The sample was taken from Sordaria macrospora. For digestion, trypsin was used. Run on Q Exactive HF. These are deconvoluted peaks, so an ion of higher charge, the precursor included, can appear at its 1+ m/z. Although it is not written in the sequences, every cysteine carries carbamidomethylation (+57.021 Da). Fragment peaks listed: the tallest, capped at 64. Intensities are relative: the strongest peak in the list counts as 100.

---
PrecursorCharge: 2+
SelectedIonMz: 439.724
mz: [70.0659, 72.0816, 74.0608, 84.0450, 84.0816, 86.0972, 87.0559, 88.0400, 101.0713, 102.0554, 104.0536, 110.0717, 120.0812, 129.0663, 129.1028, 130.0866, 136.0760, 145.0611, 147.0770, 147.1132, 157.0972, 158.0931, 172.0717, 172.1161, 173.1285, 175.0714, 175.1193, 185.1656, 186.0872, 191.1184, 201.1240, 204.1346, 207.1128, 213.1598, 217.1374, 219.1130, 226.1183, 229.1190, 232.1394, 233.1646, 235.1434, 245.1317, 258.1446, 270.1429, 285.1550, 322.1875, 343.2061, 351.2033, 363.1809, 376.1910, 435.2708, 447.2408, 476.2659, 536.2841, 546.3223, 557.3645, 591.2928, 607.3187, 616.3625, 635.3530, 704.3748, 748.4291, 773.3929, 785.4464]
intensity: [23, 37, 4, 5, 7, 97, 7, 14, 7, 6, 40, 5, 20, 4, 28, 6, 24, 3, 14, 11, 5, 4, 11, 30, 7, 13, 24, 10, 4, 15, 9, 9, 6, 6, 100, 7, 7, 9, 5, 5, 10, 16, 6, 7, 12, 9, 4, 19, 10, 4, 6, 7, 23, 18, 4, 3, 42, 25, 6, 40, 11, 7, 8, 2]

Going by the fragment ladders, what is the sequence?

With m/z 439.724 and charge 2+, the precursor has a neutral mass of 877.433 Da.

y fragments, read from the C-terminus, starting with one water and one proton (19.018):
y1 175.1193: +156.1015 = R
y2 232.1394: +57.0201 = G
y3 363.1809: +131.0415 = M
y4 476.2659: +113.0850 = L/I
y5 591.2928: +115.0269 = D
y6 704.3748: +113.0820 = L/I
From the end of the y ladder to the whole peptide (MH+): 174.07 = a gap consistent with S + S

The steps fix <174.07>LDLMGR, where a mass stands for residues that they leave open. I and L are not distinguished.

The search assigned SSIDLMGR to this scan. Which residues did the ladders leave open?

SS weighs 174.064, for the gap of 174.07.
Its calculated mass is 877.433 Da, and the precursor gives 877.433.

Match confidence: 99%
Assignments:
  86.0972 imm(L/I)
  88.0400 imm(D)
  104.0536 imm(M)
  147.0770 a2
  158.0931 y1-NH3
  175.0714 b2
  175.1193 y1
  232.1394 y2
  270.1429 b3-H2O
  363.1809 y3
  476.2659 y4
  591.2928 y5
  704.3748 y6
  773.3929 y7-H2O